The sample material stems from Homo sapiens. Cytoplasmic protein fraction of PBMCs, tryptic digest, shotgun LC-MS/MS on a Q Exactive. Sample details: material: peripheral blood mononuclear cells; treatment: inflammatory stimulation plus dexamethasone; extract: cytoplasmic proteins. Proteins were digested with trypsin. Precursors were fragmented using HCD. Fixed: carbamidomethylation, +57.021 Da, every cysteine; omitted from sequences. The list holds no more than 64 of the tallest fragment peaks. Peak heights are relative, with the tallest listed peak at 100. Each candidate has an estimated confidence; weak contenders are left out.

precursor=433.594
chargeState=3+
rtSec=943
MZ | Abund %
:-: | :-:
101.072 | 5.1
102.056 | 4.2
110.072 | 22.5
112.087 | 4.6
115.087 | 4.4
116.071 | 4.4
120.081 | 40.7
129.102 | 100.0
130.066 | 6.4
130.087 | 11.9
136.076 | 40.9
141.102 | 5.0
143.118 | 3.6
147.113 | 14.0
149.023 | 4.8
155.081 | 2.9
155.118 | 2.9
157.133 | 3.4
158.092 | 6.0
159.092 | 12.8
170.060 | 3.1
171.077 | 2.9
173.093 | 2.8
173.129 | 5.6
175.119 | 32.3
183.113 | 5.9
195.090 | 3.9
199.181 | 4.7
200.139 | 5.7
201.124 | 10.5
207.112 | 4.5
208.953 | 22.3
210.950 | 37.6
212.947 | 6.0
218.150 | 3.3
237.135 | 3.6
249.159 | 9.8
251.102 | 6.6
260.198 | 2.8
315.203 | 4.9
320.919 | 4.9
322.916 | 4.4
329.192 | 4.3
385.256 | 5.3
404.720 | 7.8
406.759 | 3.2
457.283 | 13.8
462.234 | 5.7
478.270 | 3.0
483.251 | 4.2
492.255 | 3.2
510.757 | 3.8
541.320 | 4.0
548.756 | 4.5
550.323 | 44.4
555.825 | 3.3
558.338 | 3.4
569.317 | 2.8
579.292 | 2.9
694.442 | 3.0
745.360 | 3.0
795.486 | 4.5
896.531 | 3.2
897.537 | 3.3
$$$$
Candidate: AKWTTAVRPLR
Confidence: 99%
Modified residues: none | Explained intensity: 24% | Species: Homo sapiens | Order taken from the database: A1-K2, T5-R8, P9-L10
Peak annotations: imm R-NH3 = 112.087, y1-NH3 = 158.092, imm W = 159.092, y1 = 175.119, b2-NH3 = 183.113, b2 = 200.139, y3 = 385.256, y7++ = 406.759, y8++ = 457.283, y9-H2O++ = 541.320, y9++ = 550.323, y6-NH3 = 694.442, y7-NH3 = 795.486, y8-NH3 = 896.531, y8-NH3 isotope = 897.537